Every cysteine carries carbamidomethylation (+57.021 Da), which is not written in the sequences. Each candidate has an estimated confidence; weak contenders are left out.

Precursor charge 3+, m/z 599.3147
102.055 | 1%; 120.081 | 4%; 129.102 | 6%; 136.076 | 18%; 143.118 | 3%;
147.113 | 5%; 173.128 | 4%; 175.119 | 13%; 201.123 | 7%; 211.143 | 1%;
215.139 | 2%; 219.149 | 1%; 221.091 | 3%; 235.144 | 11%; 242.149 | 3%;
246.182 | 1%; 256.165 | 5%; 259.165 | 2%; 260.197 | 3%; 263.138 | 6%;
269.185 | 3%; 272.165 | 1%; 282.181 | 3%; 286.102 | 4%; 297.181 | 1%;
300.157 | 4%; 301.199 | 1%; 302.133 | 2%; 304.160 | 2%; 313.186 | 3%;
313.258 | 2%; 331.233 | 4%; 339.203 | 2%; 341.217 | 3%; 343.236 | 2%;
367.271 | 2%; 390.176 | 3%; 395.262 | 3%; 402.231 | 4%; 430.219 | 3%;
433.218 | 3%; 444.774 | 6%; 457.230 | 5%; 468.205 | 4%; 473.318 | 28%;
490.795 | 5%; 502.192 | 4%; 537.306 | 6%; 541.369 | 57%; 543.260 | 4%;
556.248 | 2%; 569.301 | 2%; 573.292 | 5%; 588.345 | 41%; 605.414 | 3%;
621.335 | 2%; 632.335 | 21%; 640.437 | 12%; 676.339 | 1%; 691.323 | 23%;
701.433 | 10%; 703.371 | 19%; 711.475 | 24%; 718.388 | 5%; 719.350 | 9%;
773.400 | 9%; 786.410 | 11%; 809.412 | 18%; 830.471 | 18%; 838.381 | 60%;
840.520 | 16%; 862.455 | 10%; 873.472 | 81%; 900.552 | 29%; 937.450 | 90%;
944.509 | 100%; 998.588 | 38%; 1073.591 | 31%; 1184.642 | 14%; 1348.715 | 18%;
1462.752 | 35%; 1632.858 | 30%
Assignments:
  175.119 y1 +R
  473.318 y4 +GLK
  588.345 y5 +D
  701.433 y6 +L
  830.471 y7 +E
  1073.591 y9 +KD
  537.306 y9(2+)
  1348.715 y11 +FQ
  1462.752 y12 +N
  1632.858 y14 +GI
  221.091 b2 +YG
  390.176 int NFQ
  102.055 E immonium
  120.081 F immonium
  136.076 Y immonium
Peptide: YGINFQKDELDGLKR
How sure: 99%
Modifications: none | Chemical formula: C80H126N22O25 | Calculated mass: 1794.9264 Da | Precursor error: -2.3 ppm | Cleavages seen: 10 of 14 | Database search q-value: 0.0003 | Protein: Uncharacterized protein (CHLRE_10g452450v5, A0A2K3DB95) | Organism: Chlamydomonas reinhardtii | Measured neutral mass: 1794.922 Da | Residues whose order the peaks leave open: F5-Q6, K7-D8, G12-K14

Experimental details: The sample was prepared from Chlamydomonas reinhardtii. Cleavage enzyme: trypsin. The instrument used was Q Exactive HF.